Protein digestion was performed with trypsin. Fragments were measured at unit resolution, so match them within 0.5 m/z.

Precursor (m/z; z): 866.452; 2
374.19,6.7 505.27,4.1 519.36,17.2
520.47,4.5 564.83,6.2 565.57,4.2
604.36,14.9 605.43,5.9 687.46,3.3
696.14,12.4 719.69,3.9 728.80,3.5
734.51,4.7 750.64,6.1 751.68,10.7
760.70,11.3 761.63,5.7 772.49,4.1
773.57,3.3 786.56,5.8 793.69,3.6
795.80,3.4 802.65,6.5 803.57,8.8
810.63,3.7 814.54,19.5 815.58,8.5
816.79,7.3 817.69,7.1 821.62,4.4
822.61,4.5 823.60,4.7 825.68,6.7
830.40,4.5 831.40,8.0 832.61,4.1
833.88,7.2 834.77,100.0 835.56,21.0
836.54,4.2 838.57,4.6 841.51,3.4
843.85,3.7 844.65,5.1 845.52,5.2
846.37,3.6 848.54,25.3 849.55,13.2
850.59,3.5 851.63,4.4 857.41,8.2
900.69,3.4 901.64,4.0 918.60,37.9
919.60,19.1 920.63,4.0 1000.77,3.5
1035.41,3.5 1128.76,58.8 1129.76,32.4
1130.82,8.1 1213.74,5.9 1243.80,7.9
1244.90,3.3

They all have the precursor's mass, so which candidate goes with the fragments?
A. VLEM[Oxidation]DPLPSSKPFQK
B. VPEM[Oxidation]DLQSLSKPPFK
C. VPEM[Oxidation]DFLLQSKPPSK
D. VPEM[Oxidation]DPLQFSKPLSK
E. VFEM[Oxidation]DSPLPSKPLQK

VLEM[Oxidation]DPLPSSKPFQK, labeled A. How many b and y ions match? 14 for A, 4 for B, 3 for C, 2 for D and 4 for E.

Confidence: 99%
Assignments:
m/z 519.36: y_4+
m/z 520.47: y_4+ M+1
m/z 604.36: b_5+
m/z 605.43: b_5+ M+1
m/z 696.14: y_12++
m/z 734.51: y_6+
m/z 751.68: y_13-H2O++
m/z 760.70: y_13++
m/z 803.57: y_7-H2O+
m/z 814.54: b_7+
m/z 815.58: b_7+ M+1
m/z 821.62: y_7+
m/z 857.41: p-H2O++
m/z 900.69: y_8-H2O+
m/z 901.64: y_8-NH3+
m/z 918.60: y_8+
m/z 919.60: y_8+ M+1
m/z 1128.76: y_10+
m/z 1129.76: y_10+ M+1
m/z 1213.74: b_11+
m/z 1243.80: y_11+
m/z 1244.90: y_11+ M+1